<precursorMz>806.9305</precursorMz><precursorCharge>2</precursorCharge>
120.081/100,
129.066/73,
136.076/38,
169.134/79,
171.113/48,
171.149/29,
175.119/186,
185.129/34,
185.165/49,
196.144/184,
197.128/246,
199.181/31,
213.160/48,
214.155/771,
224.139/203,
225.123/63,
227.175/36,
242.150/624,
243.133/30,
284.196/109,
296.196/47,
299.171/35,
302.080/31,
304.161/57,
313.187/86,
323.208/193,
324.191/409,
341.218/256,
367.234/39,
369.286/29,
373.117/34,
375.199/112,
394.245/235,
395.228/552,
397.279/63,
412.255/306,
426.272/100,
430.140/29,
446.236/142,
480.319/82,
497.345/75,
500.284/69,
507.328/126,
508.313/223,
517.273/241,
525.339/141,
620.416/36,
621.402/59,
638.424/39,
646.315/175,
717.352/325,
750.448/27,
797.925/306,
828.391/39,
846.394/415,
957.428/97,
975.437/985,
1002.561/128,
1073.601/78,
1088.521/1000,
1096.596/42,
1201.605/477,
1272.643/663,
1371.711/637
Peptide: QIVALLEEAEAAAER
Posterior probability: 99%
Precursor mass error: -0.2 ppm | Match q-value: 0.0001 | Source protein: Coiled-coil protein (GL50803_00113677, A0A644F1V6) | Protein's organism: Giardia intestinalis | Order taken from the database: Q1-I2
Ion assignments: 1088.521: y(10), 975.437: y(9), 214.155: a(2), 1272.643: y(12), 1371.711: y(13), 242.150: b(2), 395.228: b(4)-NH3, 1201.605: y(11), 846.394: y(8), 324.191: b(3)-NH3, 717.352: y(7), 797.925: precursor-H2O++, 412.255: b(4), 341.218: b(3), 517.273: y(5), 394.245: b(4)-H2O, 508.313: b(5)-NH3, 224.139: b(2)-H2O, 323.208: b(3)-H2O, 175.119: y(1), 646.315: y(6), 446.236: y(4), 525.339: b(5), 507.328: b(5)-H2O, 375.199: y(3), 284.196: IVA internal, 957.428: y(9)-H2O, 497.345: a(5), 225.123: b(2)-NH3, 397.279: IVAL internal, 621.402: b(6)-NH3, 304.161: y(2), 185.165: IV-CO internal, 171.113: VA internal, 213.160: IV internal, 1096.596: b(10), 638.424: b(6), 828.391: y(8)-H2O, 620.416: b(6)-H2O, 227.175: LL internal, 185.129: AL internal, 199.181: LL-CO internal, 243.133: LE internal

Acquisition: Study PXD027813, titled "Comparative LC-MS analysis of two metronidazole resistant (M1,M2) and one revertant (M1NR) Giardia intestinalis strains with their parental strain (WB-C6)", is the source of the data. The material is from Giardia lamblia ATCC 50803. The enzyme used for digestion was trypsin. Recorded with HCD fragmentation (instrument: Q Exactive Plus).